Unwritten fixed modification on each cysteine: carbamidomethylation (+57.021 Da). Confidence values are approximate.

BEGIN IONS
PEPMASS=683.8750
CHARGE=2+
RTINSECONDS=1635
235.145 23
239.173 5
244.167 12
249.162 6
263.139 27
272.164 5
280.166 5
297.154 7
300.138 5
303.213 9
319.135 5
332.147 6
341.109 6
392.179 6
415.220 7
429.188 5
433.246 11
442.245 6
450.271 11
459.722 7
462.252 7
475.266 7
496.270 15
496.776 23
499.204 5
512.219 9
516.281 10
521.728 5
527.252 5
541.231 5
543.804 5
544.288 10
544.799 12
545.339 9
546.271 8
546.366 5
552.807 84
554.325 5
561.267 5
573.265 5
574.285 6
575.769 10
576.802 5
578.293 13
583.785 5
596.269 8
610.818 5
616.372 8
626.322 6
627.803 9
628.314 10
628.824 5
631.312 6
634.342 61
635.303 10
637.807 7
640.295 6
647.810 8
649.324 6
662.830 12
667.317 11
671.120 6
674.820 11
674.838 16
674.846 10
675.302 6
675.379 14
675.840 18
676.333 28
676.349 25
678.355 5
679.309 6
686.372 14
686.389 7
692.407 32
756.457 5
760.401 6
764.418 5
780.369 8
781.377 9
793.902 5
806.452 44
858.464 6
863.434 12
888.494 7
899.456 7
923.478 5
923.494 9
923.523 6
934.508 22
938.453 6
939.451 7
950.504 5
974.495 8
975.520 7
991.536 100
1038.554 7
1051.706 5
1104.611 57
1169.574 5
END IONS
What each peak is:
303.213 → y2 +RK
545.339 → y4 +EL
692.407 → y5 +F
806.452 → y6 +N
934.508 → y7 +Q
991.536 → y8 +G
496.270 → y8(2+)
1104.611 → y9 +L
552.807 → y9(2+)
634.342 → y10(2+) +Y
263.139 → b2 +VY
433.246 → b4 +LG
610.818 → b10(2+)
675.379 → y5-NH3
974.495 → y8-NH3
543.804 → y9-H2O(2+)
544.288 → y9-NH3(2+)
235.145 → a2
Proposed peptide: VYLGQNFELRK - confident
Modified residues: none
Chemical formula: C63H99N17O17
Monoisotopic mass: 1365.7405 Da
Precursor error: -3.7 ppm
Explained intensity: 45%
Protein match: ABC transporter-like protein (lptB_1, A0A1G5JCM5)
Order not shown by the fragments: E8-L9

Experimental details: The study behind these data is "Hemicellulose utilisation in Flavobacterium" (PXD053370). The biological material was derived from Flavobacterium sp. F52. Proteins were proteolysed with trypsin. Instrument = Orbitrap Fusion.